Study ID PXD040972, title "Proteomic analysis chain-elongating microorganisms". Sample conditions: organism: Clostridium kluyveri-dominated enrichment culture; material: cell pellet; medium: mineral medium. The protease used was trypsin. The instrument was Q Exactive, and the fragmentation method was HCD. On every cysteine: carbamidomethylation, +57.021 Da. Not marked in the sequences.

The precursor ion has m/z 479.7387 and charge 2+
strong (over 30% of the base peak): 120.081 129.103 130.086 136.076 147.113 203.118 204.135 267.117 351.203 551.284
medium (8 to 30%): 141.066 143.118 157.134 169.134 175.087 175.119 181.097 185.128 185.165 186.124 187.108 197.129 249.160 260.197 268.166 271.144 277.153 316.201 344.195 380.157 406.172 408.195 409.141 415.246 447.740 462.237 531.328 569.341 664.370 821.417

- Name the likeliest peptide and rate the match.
  M[Oxidation]FIAEFGK 99%

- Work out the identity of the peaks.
  147.113 -> y(1) | 204.135 -> y(2) | 351.203 -> y(3) | 551.284 -> y(5) | 664.370 -> y(6) | 408.195 -> b(3) | 129.103 -> y(1)-H2O | 130.086 -> y(1)-NH3 | 186.124 -> y(2)-H2O | 187.108 -> y(2)-NH3 | 462.237 -> y(4)-H2O | 344.195 -> b(3)-CH4SO | 267.117 -> a(2) | 447.740 -> parent-CH4SO++ | 157.134 -> int. IA-CO | 185.128 -> int. IA | 120.081 -> imm F

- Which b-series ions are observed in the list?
  b3.